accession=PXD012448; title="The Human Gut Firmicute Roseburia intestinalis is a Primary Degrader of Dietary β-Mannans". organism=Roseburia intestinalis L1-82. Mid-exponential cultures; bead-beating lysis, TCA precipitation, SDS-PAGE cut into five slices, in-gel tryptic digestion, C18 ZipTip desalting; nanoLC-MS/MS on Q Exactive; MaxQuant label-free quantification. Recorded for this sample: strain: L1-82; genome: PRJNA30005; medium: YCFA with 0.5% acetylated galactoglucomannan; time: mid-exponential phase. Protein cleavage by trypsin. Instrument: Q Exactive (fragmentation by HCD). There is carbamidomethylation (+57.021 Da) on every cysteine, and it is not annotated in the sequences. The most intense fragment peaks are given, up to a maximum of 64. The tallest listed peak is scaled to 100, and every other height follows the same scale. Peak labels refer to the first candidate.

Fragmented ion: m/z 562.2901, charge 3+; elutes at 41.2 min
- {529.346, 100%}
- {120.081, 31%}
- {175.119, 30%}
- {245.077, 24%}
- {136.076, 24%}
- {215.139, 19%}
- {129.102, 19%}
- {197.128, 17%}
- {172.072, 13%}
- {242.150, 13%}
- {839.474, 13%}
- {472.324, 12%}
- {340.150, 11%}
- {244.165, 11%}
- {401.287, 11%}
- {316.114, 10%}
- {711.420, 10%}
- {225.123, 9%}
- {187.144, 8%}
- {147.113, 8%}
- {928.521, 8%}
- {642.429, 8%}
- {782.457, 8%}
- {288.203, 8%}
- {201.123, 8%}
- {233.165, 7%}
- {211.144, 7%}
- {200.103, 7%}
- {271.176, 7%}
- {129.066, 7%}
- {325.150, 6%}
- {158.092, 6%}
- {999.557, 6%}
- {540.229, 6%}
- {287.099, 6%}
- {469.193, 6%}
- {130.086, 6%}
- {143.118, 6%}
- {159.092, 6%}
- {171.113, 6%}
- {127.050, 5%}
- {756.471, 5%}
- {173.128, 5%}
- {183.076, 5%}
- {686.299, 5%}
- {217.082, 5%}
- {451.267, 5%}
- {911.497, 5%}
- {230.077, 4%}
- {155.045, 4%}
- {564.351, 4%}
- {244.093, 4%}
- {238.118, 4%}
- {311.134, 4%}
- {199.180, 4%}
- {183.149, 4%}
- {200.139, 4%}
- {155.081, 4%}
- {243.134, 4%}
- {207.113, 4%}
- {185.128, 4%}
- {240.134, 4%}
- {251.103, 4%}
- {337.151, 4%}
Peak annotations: 175.12 (y1) | 288.20 (y2) | 401.29 (y3) | 472.32 (y4) | 529.35 (y5) | 642.43 (y6) | 756.47 (y7) | 928.52 (y9) | 999.56 (y10) | 243.13 (b2) | 686.30 (b6) | 158.09 (y1-NH3) | 271.18 (y2-NH3) | 911.50 (y9-NH3) | 225.12 (b2-H2O) | 340.15 (b3-H2O) | 469.19 (b4-H2O) | 540.23 (b5-H2O) | 215.14 (a2) | 129.07 (internal-AG) | 143.12 (internal-IG-CO) | 171.11 (internal-IG) | 185.13 (internal-AL) | 200.10 (internal-AQ) | 217.08 (internal-DE-CO) | 230.08 (internal-DN) | 242.15 (internal-IGA) | 244.09 (internal-AGD) | 245.08 (internal-DE) | 287.10 (internal-GDN) | 316.11 (internal-DEA)
Match: Q[+0.9840]LDEAQAGDNIGALLR (60%); QLDEAQ[+0.9840]AGDNIGALLR (35%)
Localization is not certain.
Source protein: Elongation factor Tu (tuf, C7GG86) | Residues: 266-281